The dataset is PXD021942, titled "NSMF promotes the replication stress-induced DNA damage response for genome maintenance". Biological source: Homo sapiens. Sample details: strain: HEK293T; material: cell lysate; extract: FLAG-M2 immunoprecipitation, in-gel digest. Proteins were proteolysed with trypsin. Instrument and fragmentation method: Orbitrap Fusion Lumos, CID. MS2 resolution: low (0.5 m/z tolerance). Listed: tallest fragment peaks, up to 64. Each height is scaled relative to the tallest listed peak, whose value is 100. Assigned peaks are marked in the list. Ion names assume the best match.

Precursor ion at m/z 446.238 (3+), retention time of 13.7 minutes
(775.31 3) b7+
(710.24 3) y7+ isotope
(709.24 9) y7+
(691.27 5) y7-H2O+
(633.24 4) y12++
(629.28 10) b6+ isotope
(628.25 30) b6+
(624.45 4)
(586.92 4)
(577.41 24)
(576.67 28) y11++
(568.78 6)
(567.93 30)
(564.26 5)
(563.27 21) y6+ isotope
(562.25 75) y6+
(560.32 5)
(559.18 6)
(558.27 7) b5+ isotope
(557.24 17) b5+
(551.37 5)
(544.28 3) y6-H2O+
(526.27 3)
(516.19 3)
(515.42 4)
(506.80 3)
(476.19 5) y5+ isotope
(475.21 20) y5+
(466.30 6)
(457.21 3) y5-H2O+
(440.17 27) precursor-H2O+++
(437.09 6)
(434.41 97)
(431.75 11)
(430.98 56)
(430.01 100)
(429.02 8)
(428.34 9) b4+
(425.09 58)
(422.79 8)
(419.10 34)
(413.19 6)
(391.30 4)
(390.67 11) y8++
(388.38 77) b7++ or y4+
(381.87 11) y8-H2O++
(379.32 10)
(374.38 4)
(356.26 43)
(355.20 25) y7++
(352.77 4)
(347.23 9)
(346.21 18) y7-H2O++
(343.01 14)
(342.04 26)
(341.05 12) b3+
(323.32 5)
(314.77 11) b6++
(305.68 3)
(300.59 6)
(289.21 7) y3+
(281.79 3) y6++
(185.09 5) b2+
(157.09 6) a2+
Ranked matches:
1. ALRSEAM(ox)SSVAAK, probability 0.90
Modifications: oxidation on M7
Chemical formula: C54H97N17O20S
Theoretical neutral mass: 1335.6816 Da
Matched intensity: 43%
Backbone bonds with an ion: 9 of 12
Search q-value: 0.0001
Species: Homo sapiens
Measured neutral mass: 1335.692 Da
Order not shown by the fragments: S9-V10, A11-K13